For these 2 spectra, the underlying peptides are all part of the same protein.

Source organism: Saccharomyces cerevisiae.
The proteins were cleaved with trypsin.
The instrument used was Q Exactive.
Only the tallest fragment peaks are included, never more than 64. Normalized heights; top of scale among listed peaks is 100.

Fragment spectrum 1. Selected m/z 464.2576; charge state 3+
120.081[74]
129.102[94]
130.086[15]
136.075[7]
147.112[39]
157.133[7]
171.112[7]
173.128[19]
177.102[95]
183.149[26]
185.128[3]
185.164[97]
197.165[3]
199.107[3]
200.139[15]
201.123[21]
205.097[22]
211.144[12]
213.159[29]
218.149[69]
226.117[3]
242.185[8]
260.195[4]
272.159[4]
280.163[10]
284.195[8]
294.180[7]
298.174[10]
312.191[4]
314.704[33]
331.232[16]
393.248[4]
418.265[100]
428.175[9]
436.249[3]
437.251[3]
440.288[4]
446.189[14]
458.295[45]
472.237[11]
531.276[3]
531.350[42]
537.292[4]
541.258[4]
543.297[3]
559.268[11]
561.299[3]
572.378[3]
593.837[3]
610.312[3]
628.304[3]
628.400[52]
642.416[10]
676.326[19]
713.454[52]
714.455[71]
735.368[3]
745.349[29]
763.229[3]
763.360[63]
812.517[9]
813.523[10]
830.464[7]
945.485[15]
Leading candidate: GFLKDDSPISIAK
Posterior probability: 0.99
Assigned peaks: 120.081 -> Imm-F | 129.102 -> y1-H2O | 130.086 -> y1-NH3 | 147.112 -> y1 | 157.133 -> int. IA-CO | 177.102 -> a2 | 183.149 -> int. PI-CO | 185.128 -> int. IA | 200.139 -> y2-H2O | 201.123 -> y2-NH3 | 205.097 -> b2 | 211.144 -> int. PI | 218.149 -> y2 | 242.185 -> int. LK | 272.159 -> int. SIA | 280.163 -> int. SPI-H2O | 298.174 -> int. SPI | 314.704 -> y6 2+ | 331.232 -> y3 | 418.265 -> y4 | 446.189 -> int. KDDS | 472.237 -> int. LKDD | 531.350 -> y5 | 537.292 -> y10 2+ | 561.299 -> b5 | 593.837 -> y11 2+ | 628.400 -> y6 | 676.326 -> b6 | 735.368 -> a7 | 745.349 -> b7-H2O | 763.360 -> b7 | 830.464 -> y8 | 945.485 -> y9

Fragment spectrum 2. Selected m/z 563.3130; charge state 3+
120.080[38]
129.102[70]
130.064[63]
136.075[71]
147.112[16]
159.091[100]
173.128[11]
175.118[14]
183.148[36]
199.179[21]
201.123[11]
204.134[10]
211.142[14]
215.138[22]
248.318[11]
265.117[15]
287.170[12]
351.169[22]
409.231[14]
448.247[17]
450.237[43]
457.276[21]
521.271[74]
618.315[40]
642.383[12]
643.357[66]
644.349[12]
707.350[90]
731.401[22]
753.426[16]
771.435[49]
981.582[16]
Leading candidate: IKLEWTPLWAVM(+15.99)GK
Posterior probability: 0.99
Assigned peaks: 129.102 -> y1-H2O | 147.112 -> y1 | 159.091 -> Imm-W | 183.148 -> int. PL-CO | 204.134 -> y2 | 211.142 -> int. PL | 287.170 -> y3-CH4SO | 351.169 -> y3 | 450.237 -> y4 | 457.276 -> y5-CH4SO | 521.271 -> y5 | 643.357 -> y6-CH4SO | 707.350 -> y6 | 753.426 -> b6-H2O | 771.435 -> b6 | 981.582 -> b8

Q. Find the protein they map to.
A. ADP-ribosylation factor guanine nucleotide-exchange factor SEC7 (SEC7, P11075).